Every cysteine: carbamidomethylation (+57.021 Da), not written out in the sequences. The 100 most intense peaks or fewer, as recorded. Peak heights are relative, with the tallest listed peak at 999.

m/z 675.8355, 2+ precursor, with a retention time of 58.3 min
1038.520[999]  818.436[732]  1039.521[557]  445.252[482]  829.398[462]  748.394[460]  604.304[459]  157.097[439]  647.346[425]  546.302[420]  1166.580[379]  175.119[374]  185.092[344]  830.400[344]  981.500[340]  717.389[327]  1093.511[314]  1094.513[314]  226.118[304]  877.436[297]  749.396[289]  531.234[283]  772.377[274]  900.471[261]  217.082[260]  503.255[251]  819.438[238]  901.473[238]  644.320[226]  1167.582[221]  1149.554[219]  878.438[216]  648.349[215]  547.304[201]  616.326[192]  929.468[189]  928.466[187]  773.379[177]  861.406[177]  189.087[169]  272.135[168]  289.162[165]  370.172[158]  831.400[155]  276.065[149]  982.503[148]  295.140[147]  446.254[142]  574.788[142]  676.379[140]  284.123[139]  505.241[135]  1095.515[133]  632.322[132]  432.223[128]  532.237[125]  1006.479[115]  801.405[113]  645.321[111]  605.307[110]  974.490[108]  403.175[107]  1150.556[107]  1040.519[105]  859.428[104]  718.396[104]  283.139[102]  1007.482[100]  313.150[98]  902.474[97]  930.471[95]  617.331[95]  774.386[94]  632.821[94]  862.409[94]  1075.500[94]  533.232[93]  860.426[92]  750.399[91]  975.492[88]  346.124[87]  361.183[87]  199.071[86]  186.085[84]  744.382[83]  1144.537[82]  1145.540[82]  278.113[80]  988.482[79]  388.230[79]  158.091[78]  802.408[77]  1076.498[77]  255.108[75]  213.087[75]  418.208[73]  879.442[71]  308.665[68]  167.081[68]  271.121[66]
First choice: SPQGYTLTAAGER
ID confidence: very high
Modified residues: none | Chemical formula: C57H91N17O21 | Monoisotopic mass: 1349.6575 Da | Precursor error: -0.8 ppm | Share of listed intensity explained: 43% | Backbone bonds with an ion: 11 of 12 | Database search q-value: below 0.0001 | Source protein: Transcriptional regulator, LysR family (SPO2202, Q5LRC7) | Location: 53-65 | Neutral mass: 1349.656 Da
Annotated peaks:
y_1	175.119
y_3	361.183
y_4	432.223
y_5	503.255
y_6	604.304
y_7	717.389
y_8	818.436
y_9	981.500
y_10	1038.520
y_11	1166.580
y_12++	632.322
b_2	185.092
b_3	313.150
b_4	370.172
b_5	533.232
y_1-NH3	158.091
y_8-NH3	801.405
y_11-NH3	1149.554
y_11-H2O++	574.788
b_2-H2O	167.081
b_3-H2O	295.140
a_2	157.097
a_5	505.241
int(QG)	186.085
int(PQ)	226.118
int(PQG)	283.139
y_6 iso1	605.307
y_12++ iso1	632.821
y_7 iso1	718.396
y_8-NH3 iso1	802.408
y_8 iso1	819.438
y_9 iso1	982.503
y_10 iso1	1039.521
y_10 iso2	1040.519
y_11-NH3 iso1	1150.556
y_11 iso1	1167.582

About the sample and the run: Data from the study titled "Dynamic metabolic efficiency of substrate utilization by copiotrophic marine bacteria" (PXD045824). The study covers Alteromonas macleodii and Ruegeria pomeroyi DSS-3. Digestion enzyme: trypsin. The experiment used Orbitrap Fusion as its mass spectrometer.